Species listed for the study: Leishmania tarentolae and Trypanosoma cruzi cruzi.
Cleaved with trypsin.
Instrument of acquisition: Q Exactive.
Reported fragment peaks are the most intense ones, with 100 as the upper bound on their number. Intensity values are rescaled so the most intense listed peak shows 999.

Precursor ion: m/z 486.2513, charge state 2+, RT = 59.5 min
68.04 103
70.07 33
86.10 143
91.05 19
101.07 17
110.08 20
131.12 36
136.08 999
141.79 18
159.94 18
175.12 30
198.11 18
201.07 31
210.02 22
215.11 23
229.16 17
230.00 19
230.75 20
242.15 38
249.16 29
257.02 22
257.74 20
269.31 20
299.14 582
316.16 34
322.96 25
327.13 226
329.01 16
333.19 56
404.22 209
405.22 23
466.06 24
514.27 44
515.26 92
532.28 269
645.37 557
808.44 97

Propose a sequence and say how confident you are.
YYLQATGR
Confidence in the match: very high

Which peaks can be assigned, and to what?
86.10  imm(L/I)
101.07  imm(Q)
136.08  imm(Y)
175.12  y1
215.11  y2-NH3
242.15  int LQ
299.14  a2
316.16  y3-NH3
327.13  b2
333.19  y3
404.22  y4
514.27  y5-H2O
515.26  y5-NH3
532.28  y5
645.37  y6
808.44  y7

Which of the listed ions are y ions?
y1, y3, y4, y5, y6 and y7.

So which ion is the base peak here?
m/z 136.08 is due to imm(Y), that is, the immonium ion of tyrosine.